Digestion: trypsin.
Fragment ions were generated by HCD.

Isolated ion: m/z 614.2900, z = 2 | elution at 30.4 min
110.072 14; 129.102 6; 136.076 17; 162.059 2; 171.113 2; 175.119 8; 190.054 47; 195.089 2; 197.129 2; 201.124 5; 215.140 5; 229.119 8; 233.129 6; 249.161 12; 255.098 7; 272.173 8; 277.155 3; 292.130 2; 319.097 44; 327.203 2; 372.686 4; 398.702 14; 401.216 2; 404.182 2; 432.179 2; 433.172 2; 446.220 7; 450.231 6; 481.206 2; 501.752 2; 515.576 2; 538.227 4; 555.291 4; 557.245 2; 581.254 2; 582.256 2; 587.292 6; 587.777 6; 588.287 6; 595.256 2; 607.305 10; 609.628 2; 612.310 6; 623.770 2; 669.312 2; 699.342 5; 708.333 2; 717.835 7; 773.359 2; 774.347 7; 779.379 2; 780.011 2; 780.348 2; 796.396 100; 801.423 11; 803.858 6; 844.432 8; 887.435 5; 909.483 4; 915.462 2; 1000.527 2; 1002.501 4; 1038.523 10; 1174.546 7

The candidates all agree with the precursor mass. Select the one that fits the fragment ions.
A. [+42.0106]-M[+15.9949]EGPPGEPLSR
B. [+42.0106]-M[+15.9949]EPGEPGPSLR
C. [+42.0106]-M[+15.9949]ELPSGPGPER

C
Counting the matched b and y ions gives 5 for A, 5 for B and 12 for C.

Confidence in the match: secure
Peak annotations: 162.059 [a1]; 175.119 [y1]; 190.054 [b1]; 255.098 [b2-CH4SO]; 319.097 [b2]; 398.702 [y8++]; 401.216 [y3]; 404.182 [a3]; 432.179 [b3]; 555.291 [y5]; 612.310 [y6]; 699.342 [y7]; 796.396 [y8]; 909.483 [y9]; 1038.523 [y10]